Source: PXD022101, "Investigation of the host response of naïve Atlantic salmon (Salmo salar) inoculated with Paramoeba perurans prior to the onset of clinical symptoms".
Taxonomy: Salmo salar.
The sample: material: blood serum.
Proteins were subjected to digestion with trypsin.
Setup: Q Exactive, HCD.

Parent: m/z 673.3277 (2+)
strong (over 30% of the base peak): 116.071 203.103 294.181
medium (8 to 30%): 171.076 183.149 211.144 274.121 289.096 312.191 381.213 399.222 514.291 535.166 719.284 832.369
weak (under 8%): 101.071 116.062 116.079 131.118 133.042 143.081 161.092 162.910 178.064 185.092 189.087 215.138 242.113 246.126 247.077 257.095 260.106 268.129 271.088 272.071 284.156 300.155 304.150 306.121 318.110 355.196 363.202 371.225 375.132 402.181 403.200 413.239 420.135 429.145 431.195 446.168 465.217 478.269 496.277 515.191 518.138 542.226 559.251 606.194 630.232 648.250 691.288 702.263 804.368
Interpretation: IC[Carbamidomethyl]QMDAIPITSP
Conf.: 99%
Modifications: carbamidomethylation on C2
Bond coverage: 8 of 11
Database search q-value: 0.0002
Measured neutral mass: 1344.641 Da
Order not fixed by the main ion series: I1-C2, M4-D5, P8-I9
Peak assignments: 116.071 (y1); 203.103 (y2); 294.181 (int. PIT-H2O); 183.149 (int. IP-CO); 211.144 (int. IP); 312.191 (int. PIT); 514.291 (y5); 719.284 (b6); 289.096 (int. C[Carbamidomethyl]Q); 274.121 (b2); 399.222 (y4-H2O); 832.369 (b7); 171.076 (int. TS-H2O); 535.166 (int. C[Carbamidomethyl]QMD); 189.087 (int. TS); 304.150 (y3); 420.135 (int. C[Carbamidomethyl]QM); 402.181 (b3); 101.071 (imm Q); 185.092 (y2-H2O); 431.195 (int. MDAI); 161.092 (int. TS-CO); 318.110 (int. MDA); 446.168 (int. QMDA); 375.132 (int. QMD); 496.277 (y5-H2O); 702.263 (b6-NH3); 133.042 (imm C(cam)); 648.250 (b5); 300.155 (int. DAI); 246.126 (a2); 691.288 (a6); 215.138 (int. IT); 630.232 (b5-H2O); 260.106 (int. QM); 247.077 (int. MD)